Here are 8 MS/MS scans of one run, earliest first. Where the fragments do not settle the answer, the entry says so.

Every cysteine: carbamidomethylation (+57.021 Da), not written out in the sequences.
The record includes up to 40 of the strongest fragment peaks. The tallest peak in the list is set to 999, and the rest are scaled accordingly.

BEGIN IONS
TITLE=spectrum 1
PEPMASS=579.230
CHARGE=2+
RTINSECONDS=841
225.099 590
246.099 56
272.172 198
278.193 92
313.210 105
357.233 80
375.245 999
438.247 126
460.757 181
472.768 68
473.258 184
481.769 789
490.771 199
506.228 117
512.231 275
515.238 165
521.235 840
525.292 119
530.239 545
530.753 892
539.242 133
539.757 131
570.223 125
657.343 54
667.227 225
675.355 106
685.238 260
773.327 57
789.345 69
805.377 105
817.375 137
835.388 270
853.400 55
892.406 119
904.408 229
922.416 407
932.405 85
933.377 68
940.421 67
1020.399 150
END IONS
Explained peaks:
| m/z | ion |
|---|---|
| 278.193 | y2 +PR[+6.0201] |
| 375.245 | y3 +P |
| 773.327 | y7 |
| 933.377 | y8 +C |
| 1020.399 | y9 +S |
| 225.099 | b2 +HS |
| 357.233 | y3-H2O |
| 675.355 | y7-H3PO4 |
| 835.388 | y8-H3PO4 |
| 922.416 | y9-H3PO4 |
| 685.238 | b7-H3PO4 |
| 530.239 | precursor-H3PO4^2+ |
| 570.223 | precursor-H2O^2+ |
Rank 1: HSCSGSS[+79.9663]PPR[+6.0201]
How sure: leaning, 80%
Next best: HSCSGS[+79.9663]SPPR[+6.0201], doubtful, 10%; HSCS[+79.9663]GSSPPR[+6.0201], doubtful, 5%
These differ only in where the modification sits.

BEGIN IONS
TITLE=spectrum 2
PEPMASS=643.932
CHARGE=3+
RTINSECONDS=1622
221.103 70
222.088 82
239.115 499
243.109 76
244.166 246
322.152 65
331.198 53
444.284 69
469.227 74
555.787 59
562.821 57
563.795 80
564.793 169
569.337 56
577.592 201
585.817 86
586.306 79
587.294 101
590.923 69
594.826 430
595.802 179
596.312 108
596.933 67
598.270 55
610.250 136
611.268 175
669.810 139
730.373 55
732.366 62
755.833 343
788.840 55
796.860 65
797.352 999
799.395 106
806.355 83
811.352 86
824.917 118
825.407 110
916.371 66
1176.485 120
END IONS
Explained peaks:
| m/z | ion |
|---|---|
| 469.227 | y4 |
| 598.270 | y5 +E |
| 916.371 | y8 +GCT |
| 1176.485 | y10 +PY |
| 669.810 | y11^2+ +R[+6.0201] |
| 755.833 | y13^2+ +GD |
| 610.250 | y15^3+ +HT[+79.9663] |
| 239.115 | b2 +TH |
| 797.352 | y14-H3PO4^2+ |
| 221.103 | b2-H2O |
| 322.152 | b3-H3PO4 |
| 611.268 | precursor-H3PO4^3+ |
Rank 1: THT[+79.9663]GDR[+6.0201]PYGCTECGAR[+6.0201]
How sure: fairly confident, 90%
Molecular formula: C60[13C]12H113N26O30PS2 | Share of listed intensity explained: 48% | Backbone bonds with an ion: 8 of 15 | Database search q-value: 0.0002

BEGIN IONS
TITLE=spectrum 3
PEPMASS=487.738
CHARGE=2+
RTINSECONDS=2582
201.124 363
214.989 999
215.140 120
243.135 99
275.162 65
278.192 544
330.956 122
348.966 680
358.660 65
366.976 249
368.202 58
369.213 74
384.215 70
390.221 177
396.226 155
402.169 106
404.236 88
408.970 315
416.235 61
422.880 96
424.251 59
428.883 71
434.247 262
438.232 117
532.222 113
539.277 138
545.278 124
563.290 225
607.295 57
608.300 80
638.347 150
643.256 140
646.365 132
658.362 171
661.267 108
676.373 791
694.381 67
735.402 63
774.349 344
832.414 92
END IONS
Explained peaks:
| m/z | ion |
|---|---|
| 278.192 | y2 +PR[+6.0201] |
| 532.222 | y4 +SS[+79.9663] |
| 661.267 | y5 +E |
| 774.349 | y6 +L |
| 201.124 | b2 +SI |
| 434.247 | y4-H3PO4 |
| 563.290 | y5-H3PO4 |
| 643.256 | y5-H2O |
| 676.373 | y6-H3PO4 |
Rank 1: SILESS[+79.9663]PR[+6.0201]
How sure: fairly confident, 90%
Next best: SILES[+79.9663]SPR[+6.0201], doubtful, 10%
These differ only in where the modification sits.
Molecular formula: C31[13C]6H66N11O17P | Share of listed intensity explained: 37% | Backbone bonds with an ion: 4 of 7 | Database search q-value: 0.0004

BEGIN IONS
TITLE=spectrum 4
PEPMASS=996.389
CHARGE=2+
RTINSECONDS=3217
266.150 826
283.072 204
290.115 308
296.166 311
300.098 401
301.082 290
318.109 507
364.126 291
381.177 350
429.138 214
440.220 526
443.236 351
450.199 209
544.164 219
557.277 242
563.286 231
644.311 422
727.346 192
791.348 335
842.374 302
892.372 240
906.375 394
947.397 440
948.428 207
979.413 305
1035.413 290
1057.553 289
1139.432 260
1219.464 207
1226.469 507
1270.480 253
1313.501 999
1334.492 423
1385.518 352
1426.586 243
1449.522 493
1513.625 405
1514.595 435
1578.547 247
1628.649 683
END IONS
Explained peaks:
| m/z | ion |
|---|---|
| 296.166 | y2 +DR[+6.0201] |
| 440.220 | y4 +GS |
| 892.372 | y8 |
| 979.413 | y9 +S |
| 1139.432 | y10 +C |
| 1226.469 | y11 +S |
| 1313.501 | y12 +S |
| 1426.586 | y13 +L |
| 1513.625 | y14 +S |
| 1628.649 | y15 +D |
| 364.126 | b3 +S[+79.9663]PV |
| 266.150 | b3-H3PO4 |
| 381.177 | b4-H3PO4 |
| 947.397 | precursor-H3PO4^2+ |
Rank 1: S[+79.9663]PVDSLSSCSSSYDGSDR[+6.0201]
How sure: confident, 99%
Molecular formula: C68[13C]6H117N22O38PS | Share of listed intensity explained: 44% | Backbone bonds with an ion: 10 of 17 | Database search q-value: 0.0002

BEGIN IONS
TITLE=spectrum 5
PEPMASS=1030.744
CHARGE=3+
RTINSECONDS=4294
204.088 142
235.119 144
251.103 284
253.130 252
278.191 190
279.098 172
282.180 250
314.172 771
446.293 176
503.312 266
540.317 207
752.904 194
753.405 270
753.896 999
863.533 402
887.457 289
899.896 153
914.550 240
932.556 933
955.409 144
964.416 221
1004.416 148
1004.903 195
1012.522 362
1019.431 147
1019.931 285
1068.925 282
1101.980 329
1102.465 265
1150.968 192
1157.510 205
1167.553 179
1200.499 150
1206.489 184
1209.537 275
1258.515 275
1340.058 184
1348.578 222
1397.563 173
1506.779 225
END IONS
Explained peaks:
| m/z | ion |
|---|---|
| 446.293 | y4 |
| 503.312 | y5 +G |
| 1167.553 | y10 |
| 314.172 | b3 +VVD |
| 1150.968 | y20-H3PO4^2+ |
| 1258.515 | y22-H3PO4^2+ |
| 1340.058 | y23-H3PO4^2+ |
| 1397.563 | y24-H3PO4^2+ |
Rank 1: VVDYSQFQES[+79.9663]DDADEDYGR[+6.0201]DS[+79.9663]GPPTK[+4.0251]
How sure: tentative, 50%
Next best: VVDYSQFQES[+79.9663]DDADEDY[+79.9663]GR[+6.0201]DSGPPTK[+4.0251], doubtful, 30%
These differ only in where the modification sits.

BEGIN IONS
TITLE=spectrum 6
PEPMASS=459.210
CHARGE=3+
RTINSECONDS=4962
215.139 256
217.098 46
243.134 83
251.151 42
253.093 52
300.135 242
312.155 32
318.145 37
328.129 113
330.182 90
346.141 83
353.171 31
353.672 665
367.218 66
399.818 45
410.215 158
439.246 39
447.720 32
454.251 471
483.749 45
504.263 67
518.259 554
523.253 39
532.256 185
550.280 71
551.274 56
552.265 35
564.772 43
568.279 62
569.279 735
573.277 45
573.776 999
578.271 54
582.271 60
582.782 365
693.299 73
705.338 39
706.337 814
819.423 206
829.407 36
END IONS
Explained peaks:
| m/z | ion |
|---|---|
| 367.218 | y2 +WR[+6.0201] |
| 454.251 | y3 +S |
| 569.279 | y4 +D |
| 706.337 | y5 +H |
| 353.672 | y5^2+ |
| 819.423 | y6 +L |
| 410.215 | y6^2+ |
| 483.749 | y7^2+ +F |
| 243.134 | b2 +LE |
| 518.259 | y8-H3PO4^2+ |
| 582.782 | y9-H3PO4^2+ |
| 312.155 | b3-H3PO4 |
| 215.139 | a2 |
| 251.151 | LH internal |
| 253.093 | HD internal |
Rank 1: LES[+79.9663]FLHDSWR[+6.0201]
How sure: confident, 99%
Molecular formula: C53[13C]6H85N16O20P | Share of listed intensity explained: 63% | Backbone bonds with an ion: 7 of 9 | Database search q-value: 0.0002

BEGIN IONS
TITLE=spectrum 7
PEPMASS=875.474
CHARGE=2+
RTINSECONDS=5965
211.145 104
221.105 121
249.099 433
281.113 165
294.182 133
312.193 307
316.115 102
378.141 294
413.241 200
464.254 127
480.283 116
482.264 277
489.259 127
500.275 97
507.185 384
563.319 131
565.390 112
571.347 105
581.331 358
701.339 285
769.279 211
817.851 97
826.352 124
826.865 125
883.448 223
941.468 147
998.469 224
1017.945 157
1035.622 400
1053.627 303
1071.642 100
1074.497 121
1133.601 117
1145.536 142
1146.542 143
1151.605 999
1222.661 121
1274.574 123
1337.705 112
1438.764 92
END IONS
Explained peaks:
| m/z | ion |
|---|---|
| 941.468 | y9 |
| 1151.605 | y11 +PL |
| 1337.705 | y13 +SV |
| 1438.764 | y14 +T |
| 312.193 | b3 +TPI |
| 413.241 | b4 +T |
| 500.275 | b5 +S |
| 1053.627 | y11-H3PO4 |
| 1133.601 | y11-H2O |
| 294.182 | b3-H2O |
| 482.264 | b5-H2O |
| 581.331 | b6-H2O |
Rank 1: TPITSVPLGPLASS[+79.9663]PTK[+4.0251]
How sure: tentative, 45%
Next best: TPITSVPLGPLAS[+79.9663]SPTK[+4.0251], doubtful, 20%; TPITSVPLGPLASSPT[+79.9663]K[+4.0251], doubtful, 20%
These differ only in where the modification sits.

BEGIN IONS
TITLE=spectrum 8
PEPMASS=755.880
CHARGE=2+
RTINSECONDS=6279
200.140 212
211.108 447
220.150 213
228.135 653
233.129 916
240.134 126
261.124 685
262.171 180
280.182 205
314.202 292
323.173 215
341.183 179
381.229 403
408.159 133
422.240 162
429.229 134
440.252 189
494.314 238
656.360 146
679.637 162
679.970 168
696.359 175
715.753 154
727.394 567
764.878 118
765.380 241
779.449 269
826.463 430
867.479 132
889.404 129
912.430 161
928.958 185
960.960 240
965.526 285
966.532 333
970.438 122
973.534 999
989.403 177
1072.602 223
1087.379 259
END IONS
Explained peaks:
| m/z | ion |
|---|---|
| 314.202 | y2 +YK[+4.0251] |
| 429.229 | y3 +D |
| 656.360 | y5 +NL |
| 727.394 | y6 +A |
| 826.463 | y7 +V |
| 973.534 | y8 +F |
| 1072.602 | y9 +V |
| 240.134 | b3-H3PO4 |
| 341.183 | b4-H3PO4 |
| 440.252 | b5-H3PO4 |
Rank 1: LGS[+79.9663]TVFVANLDYK[+4.0251]
How sure: fairly confident, 85%
Next best: LGST[+79.9663]VFVANLDYK[+4.0251], doubtful, 15%
These differ only in where the modification sits.
Molecular formula: C66H100[2H]4N15O23P | Share of listed intensity explained: 29% | Backbone bonds with an ion: 7 of 12 | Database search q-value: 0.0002

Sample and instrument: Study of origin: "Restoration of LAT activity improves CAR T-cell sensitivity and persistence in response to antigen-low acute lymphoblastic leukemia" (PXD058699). The sample derives from Homo sapiens. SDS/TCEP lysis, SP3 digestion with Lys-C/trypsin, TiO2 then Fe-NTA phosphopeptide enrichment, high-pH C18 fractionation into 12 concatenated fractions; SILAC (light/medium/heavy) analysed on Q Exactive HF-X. Recorded for this sample: strain: Jurkat (CD22BBz CAR clone) co-incubated with NALM6; material: cells; time: 15 min co-incubation; extract: phosphopeptides (TiO2 and Fe-NTA enrichment); fraction: high pH fraction 11. Proteolysis: trypsin. Instrument and fragmentation method: Q Exactive HF-X, HCD.